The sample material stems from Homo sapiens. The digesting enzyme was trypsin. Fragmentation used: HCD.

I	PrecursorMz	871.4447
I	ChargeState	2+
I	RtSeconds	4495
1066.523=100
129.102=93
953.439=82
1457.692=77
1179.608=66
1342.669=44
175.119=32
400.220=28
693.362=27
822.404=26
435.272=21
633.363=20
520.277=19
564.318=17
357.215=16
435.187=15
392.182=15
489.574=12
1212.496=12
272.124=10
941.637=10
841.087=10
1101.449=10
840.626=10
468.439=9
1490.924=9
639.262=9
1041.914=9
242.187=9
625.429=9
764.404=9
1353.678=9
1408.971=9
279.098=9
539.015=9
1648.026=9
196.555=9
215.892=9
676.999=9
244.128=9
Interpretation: [+43.0058]-IKDYLLMEEEFIR - high, 99%
Mods: carbamylation on the N-terminus | Chemical formula: C79H124N18O24S | Matched intensity: 72% | From protein: 26S proteasome regulatory subunit 4 (PSMC1, P62191) | Residues: 68-80 | Neutral mass: 1740.875 Da | Stretches of unproven order: I1-K2, F11-I12
What each peak is: a1 129.102, y1 175.119, int(KD) 244.128, int(DY) 279.098, int(DYL) 392.182, b3 400.220, y3 435.272, int(KDYL) 520.277, y4 564.318, y5 693.362, y6 822.404, y7 953.439, y8 1066.523, y9 1179.608, y10 1342.669, y11 1457.692